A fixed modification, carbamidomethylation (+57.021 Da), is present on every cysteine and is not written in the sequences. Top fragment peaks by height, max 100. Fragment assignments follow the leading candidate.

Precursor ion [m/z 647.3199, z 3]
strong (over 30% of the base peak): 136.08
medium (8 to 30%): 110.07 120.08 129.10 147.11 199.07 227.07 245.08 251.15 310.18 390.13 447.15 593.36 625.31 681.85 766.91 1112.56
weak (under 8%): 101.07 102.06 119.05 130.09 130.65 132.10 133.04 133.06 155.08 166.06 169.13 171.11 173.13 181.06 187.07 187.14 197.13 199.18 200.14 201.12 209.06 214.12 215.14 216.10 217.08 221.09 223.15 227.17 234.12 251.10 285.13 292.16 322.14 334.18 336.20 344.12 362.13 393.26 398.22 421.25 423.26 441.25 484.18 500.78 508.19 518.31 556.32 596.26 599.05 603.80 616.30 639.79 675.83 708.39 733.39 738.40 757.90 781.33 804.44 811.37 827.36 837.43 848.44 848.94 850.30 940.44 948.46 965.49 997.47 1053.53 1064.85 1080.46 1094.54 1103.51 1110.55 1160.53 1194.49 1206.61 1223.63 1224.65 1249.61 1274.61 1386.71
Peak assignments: 147.11 -> y1 +K | 310.18 -> y2 +Y | 423.26 -> y3 +L | 593.36 -> y5 +GL | 708.39 -> y6 +D | 837.43 -> y7 +E | 965.49 -> y8 +Q | 1112.56 -> y9 +F | 1249.61 -> y10 +H | 625.31 -> y10^2+ | 681.85 -> y11^2+ +I | 738.40 -> y12^2+ +L | 766.91 -> y13^2+ +G | 848.44 -> y14^2+ +Y | 245.08 -> b2 +ED | 1103.51 -> b9 | 129.10 -> y1-18 | 130.09 -> y1-17 | 292.16 -> y2-18 | 948.46 -> y8-17 | 1094.54 -> y9-18 | 616.30 -> y10-18^2+ | 757.90 -> y13-18^2+ | 227.07 -> b2-18 | 390.13 -> b3-18 | 447.15 -> b4-18 | 102.06 -> a1 | 217.08 -> a2 | 171.11 -> int(GL) | 199.18 -> int(LI-28) | 221.09 -> int(YG) | 223.15 -> int(IH-28) | 227.17 -> int(LI) | 251.15 -> int(IH) | 285.13 -> int(HF) | 334.18 -> int(YGL) | 398.22 -> int(IHF) | 421.25 -> int(GLIH) | 101.07 -> Imm-Q | 110.07 -> Imm-H | 120.08 -> Imm-F | 136.08 -> Imm-Y | 848.94 -> y14^2+ isotope
Best match: EDYGLIHFQEDGLLYK (0.99)
Chemical formula: C90H130N20O28
Mass error: +0.8 ppm
Intensity explained: 70%
Bond coverage: 13 of 15
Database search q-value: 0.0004
Precursor neutral mass: 1938.938 Da
Termini: one end was not made by the enzyme
Residues the ladder does not order: E1-D2, G12-L13

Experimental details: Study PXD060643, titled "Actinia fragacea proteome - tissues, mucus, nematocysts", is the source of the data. Taxonomy: Actinia fragacea. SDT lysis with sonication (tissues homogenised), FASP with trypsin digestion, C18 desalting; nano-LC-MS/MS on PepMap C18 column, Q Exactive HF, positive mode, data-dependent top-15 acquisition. Sample conditions: extract: SDT buffer protein extract, trypsin digest. Proteins were digested with trypsin. Acquisition was done on Q Exactive HF.